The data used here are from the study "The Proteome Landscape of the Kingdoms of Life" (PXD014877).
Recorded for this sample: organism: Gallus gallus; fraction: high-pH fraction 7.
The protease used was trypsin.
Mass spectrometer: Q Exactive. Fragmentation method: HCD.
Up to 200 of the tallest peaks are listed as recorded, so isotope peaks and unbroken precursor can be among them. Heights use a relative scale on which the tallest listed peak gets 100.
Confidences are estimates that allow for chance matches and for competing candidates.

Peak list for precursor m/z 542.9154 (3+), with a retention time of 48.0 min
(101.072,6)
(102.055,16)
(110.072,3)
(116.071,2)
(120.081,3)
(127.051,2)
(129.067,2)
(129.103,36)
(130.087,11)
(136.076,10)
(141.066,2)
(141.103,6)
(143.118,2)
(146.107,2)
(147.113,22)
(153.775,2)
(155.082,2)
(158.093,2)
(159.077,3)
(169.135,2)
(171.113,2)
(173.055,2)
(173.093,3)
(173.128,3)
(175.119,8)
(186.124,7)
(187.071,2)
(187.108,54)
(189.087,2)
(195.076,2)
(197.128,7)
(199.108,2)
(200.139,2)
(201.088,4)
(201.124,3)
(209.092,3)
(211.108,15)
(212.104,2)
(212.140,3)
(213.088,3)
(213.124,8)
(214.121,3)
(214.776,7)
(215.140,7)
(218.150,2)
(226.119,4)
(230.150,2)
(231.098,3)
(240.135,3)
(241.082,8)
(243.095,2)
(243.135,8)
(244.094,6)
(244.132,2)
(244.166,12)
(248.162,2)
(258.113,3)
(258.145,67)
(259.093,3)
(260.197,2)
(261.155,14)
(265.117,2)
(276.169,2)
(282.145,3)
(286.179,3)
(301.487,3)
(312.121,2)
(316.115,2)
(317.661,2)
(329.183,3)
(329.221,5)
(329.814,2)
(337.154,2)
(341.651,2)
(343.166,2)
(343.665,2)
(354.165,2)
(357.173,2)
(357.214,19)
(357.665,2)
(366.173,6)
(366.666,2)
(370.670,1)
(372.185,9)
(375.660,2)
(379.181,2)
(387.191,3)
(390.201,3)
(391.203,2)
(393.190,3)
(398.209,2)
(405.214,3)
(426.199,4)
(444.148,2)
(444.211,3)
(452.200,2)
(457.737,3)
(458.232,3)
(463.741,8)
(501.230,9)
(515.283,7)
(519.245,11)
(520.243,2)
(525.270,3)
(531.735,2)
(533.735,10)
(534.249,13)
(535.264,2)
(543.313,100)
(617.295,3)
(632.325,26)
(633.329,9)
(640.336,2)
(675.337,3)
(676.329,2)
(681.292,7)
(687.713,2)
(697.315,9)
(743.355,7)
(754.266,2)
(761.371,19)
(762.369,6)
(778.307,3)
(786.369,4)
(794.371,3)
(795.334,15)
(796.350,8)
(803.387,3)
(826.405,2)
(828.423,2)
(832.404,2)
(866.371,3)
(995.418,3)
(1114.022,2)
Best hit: KFEEM[+15.9949]NAELEENK
Est. probability: 99%
Chemical formula: C68H107N17O27S
Matched intensity: 30%
Bonds covered: 11 of 12
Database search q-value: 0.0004
Measured neutral mass: 1625.724 Da
Stretches of unproven order: K1-F2
Assignments: [(102.06, "imm E"), (120.08, "imm F"), (129.10, "y1-H2O"), (130.09, "y1-NH3"), (147.11, "y1"), (244.13, "y2-NH3"), (261.16, "y2"), (276.17, "b2"), (372.19, "y3-H2O"), (390.20, "y3"), (405.21, "b3"), (501.23, "y4-H2O"), (519.25, "y4"), (534.25, "b4"), (617.30, "b5-CH4SO"), (632.33, "y5"), (633.33, "y5+i"), (681.29, "b5"), (743.36, "y6-H2O"), (761.37, "y6"), (762.37, "y6+i"), (778.31, "b6-NH3"), (795.33, "b6"), (832.40, "y7"), (866.37, "b7"), (995.42, "b8")]